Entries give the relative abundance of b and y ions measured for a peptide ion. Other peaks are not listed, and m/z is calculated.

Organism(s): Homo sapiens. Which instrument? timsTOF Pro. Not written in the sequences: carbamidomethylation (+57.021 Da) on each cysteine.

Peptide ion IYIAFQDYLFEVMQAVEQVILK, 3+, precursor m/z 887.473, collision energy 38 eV
-----
    260.20, 49 <y2>
    277.15, 48 <b2>
    461.28, 100 <b4>
    600.41, 52 <y5>
    608.34, 33 <b5>
    629.37, 66 <y11^2>
    729.45, 14 <y6>
    736.40, 37 <b6>
    828.52, 60 <y7>
    851.43, 71 <b7>
    899.56, 46 <y8>
    1027.61, 54 <y9>
    1158.66, 53 <y10>
-----

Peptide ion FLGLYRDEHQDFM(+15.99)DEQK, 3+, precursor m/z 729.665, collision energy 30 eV
-----
    261.16, 88 <b2>
    404.21, 66 <y3>
    566.28, 83 <b9^2>
    630.31, 63 <b10^2>
    661.77, 100 <y10^2>
    687.83, 78 <b11^2>
    761.36, 87 <b12^2>
    813.34, 31 <y6>
    834.88, 73 <b13^2>
    865.46, 63 <b7>
    928.37, 35 <y7>
    956.91, 58 <b15^2>
    963.92, 16 <y15^2>
    1020.46, 99 <y16^2>
    1056.43, 15 <y8>
-----

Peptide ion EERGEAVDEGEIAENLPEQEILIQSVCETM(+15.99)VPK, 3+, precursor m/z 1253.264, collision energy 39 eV
-----
    591.32, 66 <y5>
    672.29, 73 <b6>
    771.36, 39 <b7>
    871.40, 73 <b16^2>
    880.39, 79 <y7>
    979.46, 46 <y8>
    984.45, 52 <b18^2>
    1009.00, 43 <y17^2>
    1048.47, 32 <b19^2>
    1065.54, 58 <y18^2>
    1169.54, 62 <b21^2>
    1226.08, 100 <b22^2>
-----

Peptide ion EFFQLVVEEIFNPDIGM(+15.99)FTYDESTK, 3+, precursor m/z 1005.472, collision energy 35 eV
-----
    424.19, 100 <b3>
    760.33, 71 <y13^2>
    764.40, 74 <b6>
    990.44, 53 <y8>
    1121.55, 88 <b9>
    1194.50, 76 <y10>
-----

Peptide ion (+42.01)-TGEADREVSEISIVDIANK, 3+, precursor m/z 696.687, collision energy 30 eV
-----
    401.17, 100 <b4>
    401.17, 74 <b7^2>
    672.29, 99 <b6>
    844.45, 98 <y15^2>
    879.97, 29 <y16^2>
    944.49, 55 <y17^2>
-----

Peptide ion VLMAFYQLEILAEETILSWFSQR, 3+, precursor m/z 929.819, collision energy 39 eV
-----
    390.21, 64 <y3>
    562.31, 50 <b5>
    723.36, 100 <y5>
    810.39, 74 <y6>
    853.43, 8 <b7>
    923.47, 53 <y7>
    966.51, 51 <b8>
    1036.56, 11 <y8>
    1395.69, 36 <y11>
-----

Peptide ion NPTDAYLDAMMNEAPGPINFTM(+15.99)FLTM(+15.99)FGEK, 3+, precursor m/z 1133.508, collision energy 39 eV
-----
    333.18, 45 <y3>
    480.25, 26 <y4>
    499.21, 25 <b5>
    618.79, 100 <y10^2>
    627.28, 39 <y5>
    728.33, 22 <y6>
    749.34, 44 <y12^2>
    775.36, 44 <b7>
    854.41, 54 <y14^2>
    931.45, 64 <y16^2>
    961.43, 33 <b9>
    966.97, 6 <y17^2>
    988.48, 28 <y8>
    1088.51, 52 <y19^2>
    1092.47, 29 <b10>
    1135.52, 28 <y9>
    1223.51, 24 <b11>
    1466.59, 23 <b13>
    1537.63, 15 <b14>
-----

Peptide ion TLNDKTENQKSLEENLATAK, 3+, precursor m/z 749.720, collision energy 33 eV
-----
    286.66, 51 <b5^2>
    329.18, 37 <b3>
    337.18, 100 <b6^2>
    438.23, 76 <y8^2>
    572.30, 28 <b5>
    630.31, 22 <b11^2>
    673.35, 86 <b6>
    686.86, 97 <b12^2>
    746.40, 35 <y7>
    751.38, 81 <b13^2>
    838.43, 71 <y15^2>
    875.45, 87 <y8>
    964.98, 71 <b17^2>
    1015.51, 34 <b18^2>
    1017.01, 60 <y18^2>
    1051.02, 13 <b19^2>
    1372.71, 14 <b12>
-----

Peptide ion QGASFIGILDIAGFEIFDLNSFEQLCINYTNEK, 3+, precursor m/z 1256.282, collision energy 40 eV
-----
    344.16, 29 <b4>
    390.20, 100 <y3>
    491.22, 32 <b5>
    491.25, 66 <y4>
    604.31, 55 <b6>
    641.81, 62 <y10^2>
    654.31, 52 <y5>
    661.33, 41 <b7>
    706.33, 44 <y11^2>
    768.35, 82 <y6>
    774.41, 30 <b8>
    779.86, 63 <y12^2>
    823.38, 41 <y13^2>
    881.44, 21 <y7>
    887.50, 32 <b9>
    936.94, 27 <y15^2>
    1002.53, 34 <b10>
    1041.47, 39 <y8>
    1067.99, 46 <y17^2>
    1115.61, 18 <b11>
    1124.53, 57 <y18^2>
    1154.55, 32 <y9>
    1186.65, 16 <b12>
    1189.05, 26 <y19^2>
    1282.61, 34 <y10>
    1291.10, 25 <y21^2>
    1326.62, 16 <y22^2>
    1390.74, 19 <b14>
    1497.22, 30 <y25^2>
-----

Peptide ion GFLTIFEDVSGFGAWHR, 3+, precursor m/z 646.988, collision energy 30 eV
-----
    318.18, 59 <b3>
    419.23, 80 <b4>
    459.22, 80 <y8^2>
    498.26, 56 <y3>
    532.31, 100 <b5>
    626.32, 8 <y5>
    630.79, 100 <y11^2>
    704.33, 71 <y12^2>
    760.87, 56 <y13^2>
    811.39, 85 <y14^2>
    830.41, 45 <y7>
    867.93, 69 <y15^2>
    917.44, 8 <y8>
    1131.53, 54 <y10>
-----

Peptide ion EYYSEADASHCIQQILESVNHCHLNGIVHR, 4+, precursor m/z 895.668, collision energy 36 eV
-----
    293.11, 83 <b2>
    524.33, 46 <y4>
    621.82, 80 <y10^2>
    678.84, 72 <y11^2>
    695.39, 69 <y6>
    713.78, 45 <b12^2>
    771.89, 100 <y13^2>
    808.48, 37 <y7>
    836.41, 63 <y14^2>
    841.84, 32 <b14^2>
    892.95, 58 <y15^2>
    1013.52, 61 <y17^2>
    1134.09, 55 <y19^2>
    1242.63, 24 <y10>
    1426.56, 32 <b12>
-----